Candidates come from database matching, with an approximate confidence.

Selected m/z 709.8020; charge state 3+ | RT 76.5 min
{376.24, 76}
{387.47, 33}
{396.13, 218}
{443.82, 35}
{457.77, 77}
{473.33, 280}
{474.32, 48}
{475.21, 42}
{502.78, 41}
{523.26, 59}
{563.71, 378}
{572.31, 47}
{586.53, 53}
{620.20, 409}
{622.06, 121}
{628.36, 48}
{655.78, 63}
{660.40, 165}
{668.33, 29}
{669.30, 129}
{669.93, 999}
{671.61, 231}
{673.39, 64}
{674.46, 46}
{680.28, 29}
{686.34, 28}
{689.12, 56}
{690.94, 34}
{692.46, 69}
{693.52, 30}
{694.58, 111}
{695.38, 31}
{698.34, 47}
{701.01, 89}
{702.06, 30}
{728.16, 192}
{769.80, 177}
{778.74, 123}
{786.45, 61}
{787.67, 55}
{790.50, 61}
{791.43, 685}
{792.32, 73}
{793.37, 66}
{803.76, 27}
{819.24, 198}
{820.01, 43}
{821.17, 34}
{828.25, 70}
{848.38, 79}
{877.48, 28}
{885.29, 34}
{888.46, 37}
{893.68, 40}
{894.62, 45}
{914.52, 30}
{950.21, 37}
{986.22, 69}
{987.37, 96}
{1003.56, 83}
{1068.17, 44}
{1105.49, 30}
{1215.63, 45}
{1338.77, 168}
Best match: [TMT6plex]-E[Methyl]LK[TMT6plex]TVQAVLTVPK[TMT6plex]
Confidence in the match: 0.85
Other candidates: nothing close
Formula: C90[13C]12H178N19[15N]3O25 | Calculated mass: 2126.3647 Da | Share of listed intensity explained: 22% | Bond coverage: 7 of 12 | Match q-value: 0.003 | Species: Homo sapiens | Measured neutral mass: 2126.384 Da | Residues the ladder does not order: E1-Q6
What each peak is: 376.24 [y1] | 473.33 [y2] | 474.32 [y2 M+1] | 572.31 [y3] | 586.53 [b6++] | 622.06 [b7++] | 671.61 [b8++] | 673.39 [y4] | 728.16 [b9++] | 778.74 [b10++] | 786.45 [y5] | 819.24 [b11-H2O++] | 828.25 [b11++]

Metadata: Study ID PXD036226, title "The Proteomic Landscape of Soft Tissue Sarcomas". organism=Homo sapiens. Experimental condition: material: formalin-fixed paraffin-embedded tumour tissue; clinical group: soft tissue sarcoma; mixed: 10 sarcoma patient samples plus pooled reference; fraction: high-pH fraction 05. The digestion used trypsin. For these measurements the instrument was Orbitrap Fusion Lumos and fragmentation was done by CID. Low-resolution MS/MS; allow 0.5 m/z on fragment masses.